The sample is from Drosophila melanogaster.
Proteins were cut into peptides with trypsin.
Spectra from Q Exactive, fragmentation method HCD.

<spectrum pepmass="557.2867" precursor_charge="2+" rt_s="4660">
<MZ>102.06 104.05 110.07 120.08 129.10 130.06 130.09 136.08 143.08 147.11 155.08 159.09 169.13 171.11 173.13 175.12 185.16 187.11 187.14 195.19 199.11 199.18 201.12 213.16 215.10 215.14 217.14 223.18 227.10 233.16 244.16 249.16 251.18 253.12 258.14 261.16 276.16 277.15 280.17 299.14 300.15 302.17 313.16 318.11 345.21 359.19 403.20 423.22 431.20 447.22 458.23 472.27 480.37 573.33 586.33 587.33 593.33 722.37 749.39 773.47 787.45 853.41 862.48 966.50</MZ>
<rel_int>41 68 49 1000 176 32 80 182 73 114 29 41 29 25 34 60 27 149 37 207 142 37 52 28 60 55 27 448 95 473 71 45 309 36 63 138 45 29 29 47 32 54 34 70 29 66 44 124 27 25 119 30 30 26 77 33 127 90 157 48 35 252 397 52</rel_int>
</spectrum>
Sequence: FLMEGLFEK
Confidence in the match: 0.99
Runners-up: none
Theoretical neutral mass: 1112.5576 Da
Precursor mass error: +1.1 ppm
Explained intensity: 45%
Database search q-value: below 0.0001
Order taken from the database: G5-L6
Peak assignments: E immonium (102.06) | M immonium (104.05) | F immonium (120.08) | y1-H2O (129.10) | y1-NH3 (130.09) | y1 (147.11) | a2 (233.16) | y2-H2O (258.14) | b2 (261.16) | y2 (276.16) | internal EGL (300.15) | internal MEG (318.11) | y3 (423.22) | internal LMEG (431.20) | internal EGLF (447.22) | y5 (593.33) | y6 (722.37) | y7 (853.41) | y8 (966.50)